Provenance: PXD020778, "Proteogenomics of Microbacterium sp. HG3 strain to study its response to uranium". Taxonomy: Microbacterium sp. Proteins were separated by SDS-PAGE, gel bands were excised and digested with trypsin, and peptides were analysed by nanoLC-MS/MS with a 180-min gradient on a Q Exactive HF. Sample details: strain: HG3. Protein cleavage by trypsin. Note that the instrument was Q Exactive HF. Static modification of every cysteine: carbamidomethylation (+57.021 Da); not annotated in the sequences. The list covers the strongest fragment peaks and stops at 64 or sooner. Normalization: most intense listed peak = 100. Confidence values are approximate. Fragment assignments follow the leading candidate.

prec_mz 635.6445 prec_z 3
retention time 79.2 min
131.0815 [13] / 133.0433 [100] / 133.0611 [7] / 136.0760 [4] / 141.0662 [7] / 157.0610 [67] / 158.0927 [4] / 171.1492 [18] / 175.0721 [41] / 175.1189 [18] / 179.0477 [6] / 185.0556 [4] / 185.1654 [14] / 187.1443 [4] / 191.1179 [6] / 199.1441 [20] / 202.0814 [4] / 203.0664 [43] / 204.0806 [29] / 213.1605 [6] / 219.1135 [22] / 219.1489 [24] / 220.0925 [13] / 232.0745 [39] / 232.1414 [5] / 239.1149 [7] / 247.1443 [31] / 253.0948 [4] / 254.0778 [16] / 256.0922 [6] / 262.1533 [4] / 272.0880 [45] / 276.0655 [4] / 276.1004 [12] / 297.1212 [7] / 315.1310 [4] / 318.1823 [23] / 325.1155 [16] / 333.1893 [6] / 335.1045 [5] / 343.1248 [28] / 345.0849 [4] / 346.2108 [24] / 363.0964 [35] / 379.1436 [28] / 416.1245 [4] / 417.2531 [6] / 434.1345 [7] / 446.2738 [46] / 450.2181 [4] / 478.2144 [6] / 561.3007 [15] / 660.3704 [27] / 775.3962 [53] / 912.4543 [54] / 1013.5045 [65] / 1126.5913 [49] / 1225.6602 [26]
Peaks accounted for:
175.1189	y1 +R
262.1533	y2 +S
333.1893	y3 +A
446.2738	y4 +L
561.3007	y5 +D
660.3704	y6 +V
775.3962	y7 +D
912.4543	y8 +H
1013.5045	y9 +T
1126.5913	y10 +L
1225.6602	y11 +V
203.0664	b2 +SD
363.0964	b3 +C
434.1345	b4 +A
158.0927	y1-NH3
185.0556	b2-H2O
345.0849	b3-H2O
416.1245	b4-H2O
175.0721	a2
335.1045	a3
171.1492	int VV-CO
185.1654	int VL-CO
191.1179	int AF-CO
199.1441	int VV
204.0806	int CA-CO
213.1605	int VL
219.1135	int AF
219.1489	int FV-CO
232.0745	int CA
239.1149	int TH
247.1443	int FV
253.0948	int HD
276.0655	int DC
318.1823	int AFV
346.2108	int FVV
379.1436	int CAF
417.2531	int AFVV
478.2144	int CAFV
133.0433	imm(C(cam))
Rank 1: SDCAFVVLTHDVDLASR, confident, 99%
Modifications: only the fixed ones
Precursor mass error: +1.0 ppm
Matched intensity: 77%
Bonds covered: 14 of 16
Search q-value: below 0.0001
Precursor neutral mass: 1903.912 Da